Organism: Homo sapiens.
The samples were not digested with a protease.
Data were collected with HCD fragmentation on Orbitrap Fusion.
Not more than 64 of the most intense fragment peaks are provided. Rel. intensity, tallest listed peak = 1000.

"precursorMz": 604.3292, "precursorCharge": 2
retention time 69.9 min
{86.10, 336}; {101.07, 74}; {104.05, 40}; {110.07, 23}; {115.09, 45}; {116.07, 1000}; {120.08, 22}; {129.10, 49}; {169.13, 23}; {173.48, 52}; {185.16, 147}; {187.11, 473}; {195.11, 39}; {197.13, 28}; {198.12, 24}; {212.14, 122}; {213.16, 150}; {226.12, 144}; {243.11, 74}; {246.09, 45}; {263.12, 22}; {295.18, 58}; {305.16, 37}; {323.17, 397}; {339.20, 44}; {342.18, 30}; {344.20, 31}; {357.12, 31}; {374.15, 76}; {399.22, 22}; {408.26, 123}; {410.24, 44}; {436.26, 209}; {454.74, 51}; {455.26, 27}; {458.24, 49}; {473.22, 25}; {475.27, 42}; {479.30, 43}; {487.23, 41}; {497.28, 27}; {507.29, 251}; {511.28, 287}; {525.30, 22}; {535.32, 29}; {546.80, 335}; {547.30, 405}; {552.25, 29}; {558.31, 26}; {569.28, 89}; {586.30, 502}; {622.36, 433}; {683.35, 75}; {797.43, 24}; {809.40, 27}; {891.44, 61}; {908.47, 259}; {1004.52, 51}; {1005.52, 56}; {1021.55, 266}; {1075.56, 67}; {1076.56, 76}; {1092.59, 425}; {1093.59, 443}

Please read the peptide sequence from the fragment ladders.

Given a precursor m/z of 604.3292 and a charge of 2+, the neutral mass equals 1206.644 Da.

The y-ion series, read from the C-terminus, with a start of 19.018 (water plus a proton):
y1 116.07: +97.05 = P
y2 187.11: +71.04 = A
y? 525.30: +338.19 = a stretch that the mass alone does not identify
y? 622.36: +97.06 = P
From the last y ion to the whole peptide (MH+): 585.29 = a stretch that the mass alone does not identify

b ladder, starting at 1.007 for a proton, read from the N-terminus:
b2 213.16: +212.15 = a gap that could be L/I + V
b3 344.20: +131.04 = M
b4 458.24: +114.04 = N
b5 586.30: +128.06 = Q
b6 683.35: +97.05 = P
b8 908.47: +225.12 = a gap that could be P + Q
b9 1021.55: +113.08 = L/I
b10 1092.59: +71.04 = A
From the last b ion to the whole peptide (MH+ - H2O): 97.05 = P

So far the sequence reads [212.15 Da]MNQP[225.12 Da]LAP, with masses in place of the unread parts. I and L are not distinguished.

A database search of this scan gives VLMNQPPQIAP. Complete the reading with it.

VL accounts for the 212.15 gap (calc. 212.152).
PQ accounts for the 225.12 gap (calc. 225.111).
Total: 1206.643 Da calculated, 1206.644 Da from the precursor.

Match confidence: 99%
Marked peaks: imm. L/I at 86.10, imm. Q at 101.07, imm. M at 104.05, y1 at 116.07, a2 at 185.16, y2 at 187.11, PP internal at 195.11, QP-CO internal at 198.12, b2 at 213.16, QP internal at 226.12, NQ internal at 243.11, MN internal at 246.09, QPP internal at 323.17, PQI internal at 339.20, b3 at 344.20, MNQ internal at 374.15, y4-H2O at 410.24, PPQI internal at 436.26, b4 at 458.24, LMNQ internal at 487.23, PPQIA internal at 507.29, y5 at 525.30, a5 at 558.31, b5-NH3 at 569.28, b5 at 586.30, y6 at 622.36, b6 at 683.35, b8-NH3 at 891.44, b8 at 908.47, b9-NH3 at 1004.52, b9-NH3 isotope at 1005.52, b9 at 1021.55, b10-NH3 at 1075.56, b10-NH3 isotope at 1076.56, b10 at 1092.59, b10 isotope at 1093.59